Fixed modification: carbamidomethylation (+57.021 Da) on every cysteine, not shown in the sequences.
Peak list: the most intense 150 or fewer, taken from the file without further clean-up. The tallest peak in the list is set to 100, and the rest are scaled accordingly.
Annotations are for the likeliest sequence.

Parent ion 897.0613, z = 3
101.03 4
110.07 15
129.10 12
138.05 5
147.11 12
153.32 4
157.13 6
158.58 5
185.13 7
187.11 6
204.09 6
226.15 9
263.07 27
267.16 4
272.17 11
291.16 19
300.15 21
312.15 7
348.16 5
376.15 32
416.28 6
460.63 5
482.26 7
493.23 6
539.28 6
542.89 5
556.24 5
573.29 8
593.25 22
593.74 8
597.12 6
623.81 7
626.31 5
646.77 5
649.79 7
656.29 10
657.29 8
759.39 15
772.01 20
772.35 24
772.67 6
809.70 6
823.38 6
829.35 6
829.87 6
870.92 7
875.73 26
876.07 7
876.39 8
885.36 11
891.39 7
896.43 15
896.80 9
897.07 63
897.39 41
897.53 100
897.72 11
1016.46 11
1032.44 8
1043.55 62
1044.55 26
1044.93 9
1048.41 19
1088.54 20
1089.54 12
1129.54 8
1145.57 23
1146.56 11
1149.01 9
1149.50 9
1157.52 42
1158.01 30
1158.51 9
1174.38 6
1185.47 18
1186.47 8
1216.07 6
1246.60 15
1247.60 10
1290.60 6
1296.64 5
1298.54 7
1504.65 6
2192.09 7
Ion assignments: 147.11 [y1 +K] | 291.16 [y3 +GS] | 493.23 [y5 +SD] | 656.29 [y6 +Y] | 885.36 [y8 +ND] | 1048.41 [y9 +Y] | 1185.47 [y10 +H] | 593.25 [y10^2+] | 1298.54 [y11 +L] | 649.79 [y11^2+] | 1044.93 [y18^2+] | 1157.52 [y20^2+ +PK] | 772.01 [y20^3+] | 263.07 [b2 +M[+15.9949]D] | 376.15 [b3 +I] | 1032.44 [b9] | 646.77 [b11^2+ +PY] | 129.10 [y1-H2O] | 1149.01 [y20-NH3^2+] | 312.15 [b3-CH4SO] | 556.24 [b10-H2O^2+] | 348.16 [a3] | 875.73 [p-CH4SO^3+] | 891.39 [p-NH3^3+] | 110.07 [imm(H)] | 657.29 [y6 iso1] | 772.35 [y20^3+ iso1] | 876.07 [p-CH4SO^3+ iso1] | 1158.01 [y20^2+ iso1] | 1158.51 [y20^2+ iso2] | 1186.47 [y10 iso1]
Candidates:
- M[+15.9949]DIPKDDNSPYVLHYNDYSDGSK | 99%
Modifications: oxidation on M1; Chemical formula: C116H169N29O43S; Monoisotopic mass: 2688.1650 Da; Share of listed intensity explained: 39%; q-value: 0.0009

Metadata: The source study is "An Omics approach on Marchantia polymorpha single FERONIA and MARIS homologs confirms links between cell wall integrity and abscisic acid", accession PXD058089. Material from Marchantia polymorpha was analysed. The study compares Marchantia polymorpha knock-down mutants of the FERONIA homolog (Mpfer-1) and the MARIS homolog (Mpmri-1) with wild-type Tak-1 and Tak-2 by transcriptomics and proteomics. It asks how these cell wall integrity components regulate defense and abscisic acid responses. Recorded for this sample: run type: fraction series; material: thallus with rhizoids; pooled conditions: Tak-1, Tak-2, Mpfer-1, Mpmri-1; extract: strong cation exchange fractionation; fraction: SCX fraction 5. Protease used: trypsin. Fragment spectra were generated by HCD and measured on Q Exactive Plus.